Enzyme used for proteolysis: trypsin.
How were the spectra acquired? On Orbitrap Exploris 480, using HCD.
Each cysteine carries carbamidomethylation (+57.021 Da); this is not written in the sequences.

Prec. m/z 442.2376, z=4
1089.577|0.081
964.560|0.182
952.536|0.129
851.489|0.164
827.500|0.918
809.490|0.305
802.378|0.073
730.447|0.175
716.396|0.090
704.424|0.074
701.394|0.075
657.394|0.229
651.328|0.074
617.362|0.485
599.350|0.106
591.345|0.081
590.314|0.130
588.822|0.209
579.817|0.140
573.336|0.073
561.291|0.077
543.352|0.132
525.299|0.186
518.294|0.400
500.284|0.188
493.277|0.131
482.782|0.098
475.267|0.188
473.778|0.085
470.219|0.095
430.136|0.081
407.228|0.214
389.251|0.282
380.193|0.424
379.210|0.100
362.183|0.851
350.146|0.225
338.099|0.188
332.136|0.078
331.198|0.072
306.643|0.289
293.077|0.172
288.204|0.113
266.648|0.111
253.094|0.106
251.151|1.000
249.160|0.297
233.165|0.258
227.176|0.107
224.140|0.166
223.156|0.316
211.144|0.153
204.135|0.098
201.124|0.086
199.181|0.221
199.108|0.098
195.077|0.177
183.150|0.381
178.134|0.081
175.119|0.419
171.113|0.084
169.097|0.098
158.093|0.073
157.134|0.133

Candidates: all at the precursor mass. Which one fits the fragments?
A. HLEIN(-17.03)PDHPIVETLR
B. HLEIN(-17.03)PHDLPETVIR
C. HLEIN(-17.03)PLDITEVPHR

A (HLEIN(-17.03)PDHPIVETLR). b and y ions with a match: 15 for A, 9 for B and 6 for C.

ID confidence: 90%
Interpreted peaks: 158.093 is y1-17 | 175.119 is y1 | 183.150 is int(PI-28) | 195.077 is int(N(-17.03)P) | 211.144 is int(PI) | 223.156 is a2 | 251.151 is b2 | 253.094 is int(DH) | 288.204 is y2 | 350.146 is int(PDH) | 362.183 is b3-18 | 380.193 is b3 | 389.251 is y3 | 470.219 is b8(2+) | 473.778 is y8-18(2+) | 475.267 is b4-18 | 482.782 is y8(2+) | 493.277 is b4 | 500.284 is y4-18 | 518.294 is y4 | 579.817 is y10-18(2+) | 588.822 is y10(2+) | 599.350 is y5-18 | 617.362 is y5 | 730.447 is y6 | 802.378 is b7 | 809.490 is y7-18 | 827.500 is y7 | 964.560 is y8